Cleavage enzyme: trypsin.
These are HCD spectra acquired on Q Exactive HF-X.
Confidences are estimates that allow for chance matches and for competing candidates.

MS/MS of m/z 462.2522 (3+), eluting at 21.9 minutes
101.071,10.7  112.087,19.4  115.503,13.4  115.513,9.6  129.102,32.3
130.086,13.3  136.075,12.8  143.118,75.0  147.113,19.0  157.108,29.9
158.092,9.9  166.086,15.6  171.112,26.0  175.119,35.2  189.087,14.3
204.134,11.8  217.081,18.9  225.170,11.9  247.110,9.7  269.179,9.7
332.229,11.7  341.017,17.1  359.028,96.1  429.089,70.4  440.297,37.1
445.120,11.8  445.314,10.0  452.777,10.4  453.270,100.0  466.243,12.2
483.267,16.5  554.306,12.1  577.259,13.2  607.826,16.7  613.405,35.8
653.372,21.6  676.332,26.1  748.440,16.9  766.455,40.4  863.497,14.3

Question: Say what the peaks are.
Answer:
y1: 147.113
y2: 204.134
y3: 332.229
y4: 445.314
y6: 613.405
y11++: 607.826
b2: 171.112
y1-H2O: 129.102
y1-NH3: 130.086
a2: 143.118
Q immonium: 101.071

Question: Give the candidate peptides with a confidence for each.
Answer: AVSEEQQPALKGK
Confidence in the match: 99%